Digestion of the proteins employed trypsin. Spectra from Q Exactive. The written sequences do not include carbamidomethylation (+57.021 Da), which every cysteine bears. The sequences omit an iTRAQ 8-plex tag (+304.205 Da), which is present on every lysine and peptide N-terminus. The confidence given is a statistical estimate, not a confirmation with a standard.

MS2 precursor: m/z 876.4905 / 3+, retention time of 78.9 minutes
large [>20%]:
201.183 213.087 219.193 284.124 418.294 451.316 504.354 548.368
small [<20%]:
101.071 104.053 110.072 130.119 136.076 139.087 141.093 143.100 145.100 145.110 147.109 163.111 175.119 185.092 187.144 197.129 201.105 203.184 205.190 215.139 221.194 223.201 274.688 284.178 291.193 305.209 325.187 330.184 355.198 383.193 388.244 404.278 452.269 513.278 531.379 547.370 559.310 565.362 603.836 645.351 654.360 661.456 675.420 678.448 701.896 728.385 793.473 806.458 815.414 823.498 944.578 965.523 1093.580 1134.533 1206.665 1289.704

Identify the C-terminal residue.
Lysine, K.

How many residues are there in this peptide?
Its length is 18 residues.

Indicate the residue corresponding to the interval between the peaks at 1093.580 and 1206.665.
For a gap of 113.085, the match is leucine or isoleucine (L/I), with residue mass 113.084.

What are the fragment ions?
451.316	y1 +K
548.368	y2 +P
274.688	y2++
661.456	y3 +L
418.294	b1 +L
565.362	b2 +F
678.448	b3 +L
793.473	b4 +D
965.523	b6 +GD
1093.580	b7 +Q
1206.665	b8 +L
1289.704	b9-H2O
101.071	imm. Q

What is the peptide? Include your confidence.
1. LFLDGDQLTLADCSLLPK, probability 99%

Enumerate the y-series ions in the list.
y1, y2 and y3.

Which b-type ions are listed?
b1, b2, b3, b4, b6, b7 and b8.

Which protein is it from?
Chloride intracellular channel protein 2 (CLIC2, O15247), residues 172 to 189.